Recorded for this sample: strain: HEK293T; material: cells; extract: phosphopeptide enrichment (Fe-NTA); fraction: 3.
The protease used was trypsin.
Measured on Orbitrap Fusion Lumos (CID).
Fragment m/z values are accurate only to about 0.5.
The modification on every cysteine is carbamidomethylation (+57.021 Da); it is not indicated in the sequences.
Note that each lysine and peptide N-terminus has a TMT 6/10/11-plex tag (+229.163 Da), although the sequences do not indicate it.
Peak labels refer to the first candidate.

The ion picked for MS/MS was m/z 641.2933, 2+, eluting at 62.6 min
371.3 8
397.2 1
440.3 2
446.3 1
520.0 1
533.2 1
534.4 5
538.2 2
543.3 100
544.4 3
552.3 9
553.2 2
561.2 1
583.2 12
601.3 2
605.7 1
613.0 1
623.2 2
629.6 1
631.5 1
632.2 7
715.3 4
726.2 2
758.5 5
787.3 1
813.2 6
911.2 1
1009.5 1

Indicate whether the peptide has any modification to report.
Reportable modification: yes; phosphorylation on S1 and phosphorylation on S5.

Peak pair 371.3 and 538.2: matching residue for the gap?
With a residue mass of 167.0, serine (S) with phosphorylation matches the gap of 166.9.

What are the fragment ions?
| m/z | ion |
|---|---|
| 371.3 | y3 |
| 632.2 | precursor-H2O++ |
| 813.2 | b5-H3PO4 |
| 538.2 | y4 |
| 726.2 | b4-H2O |
| 440.3 | y4-H3PO4 |
| 1009.5 | b7-H3PO4 |
| 446.3 | b2-H3PO4 |
| 533.2 | b3-H3PO4 |

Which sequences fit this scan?
- S[Phospho]FSIS[Phospho]PVR (firm, 98%)

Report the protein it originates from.
Protein SON (SON, P18583), residues 2009 to 2016.